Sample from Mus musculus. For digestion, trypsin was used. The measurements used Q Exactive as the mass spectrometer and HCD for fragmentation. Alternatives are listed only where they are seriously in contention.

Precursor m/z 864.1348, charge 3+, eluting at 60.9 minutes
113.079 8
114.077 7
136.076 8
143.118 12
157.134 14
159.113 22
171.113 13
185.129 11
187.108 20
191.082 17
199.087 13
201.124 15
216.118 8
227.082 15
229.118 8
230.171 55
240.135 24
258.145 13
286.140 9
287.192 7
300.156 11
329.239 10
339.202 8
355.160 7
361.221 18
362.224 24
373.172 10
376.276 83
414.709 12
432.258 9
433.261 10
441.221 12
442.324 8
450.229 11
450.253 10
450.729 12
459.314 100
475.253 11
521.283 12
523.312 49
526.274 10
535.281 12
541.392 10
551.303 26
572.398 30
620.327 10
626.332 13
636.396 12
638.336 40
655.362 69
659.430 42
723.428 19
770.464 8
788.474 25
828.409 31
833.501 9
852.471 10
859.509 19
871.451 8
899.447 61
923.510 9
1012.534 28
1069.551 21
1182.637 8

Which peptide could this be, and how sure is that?
(tmt)-GYTSW(kyn)AIGLSVADLAESIM(ox)K(tmt) (confidence 0.90)

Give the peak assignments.
136.08 -> immonium Y, 230.17 -> cleaved tag, 240.14 -> int. GLS-H2O, 258.15 -> int. GLS, 286.14 -> int. VAD, 287.19 -> b1, 300.16 -> int. ADL, 373.17 -> int. SVAD, 376.28 -> y1, 450.25 -> b2, 459.31 -> y2-CH4SO, 523.31 -> y2, 551.30 -> b3, 572.40 -> y3-CH4SO, 620.33 -> b4-H2O, 636.40 -> y3, 638.34 -> b4, 659.43 -> y4-CH4SO, 723.43 -> y4, 788.47 -> y5-CH4SO, 828.41 -> b5, 852.47 -> y5, 859.51 -> y6-CH4SO, 871.45 -> a6, 899.45 -> b6, 923.51 -> y6, 1012.53 -> b7, 1069.55 -> b8, 1182.64 -> b9

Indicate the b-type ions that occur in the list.
b1, b2, b3, b4, b5, b6, b7, b8 and b9.

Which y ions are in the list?
y1, y2, y3, y4, y5 and y6.

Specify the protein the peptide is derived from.
L-lactate dehydrogenase A chain (Ldha, P06151), residues 246 to 265.

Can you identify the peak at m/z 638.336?
The annotation at m/z 638.336 is b4, which stands for the first 4 residues (GYTS), charge 1+.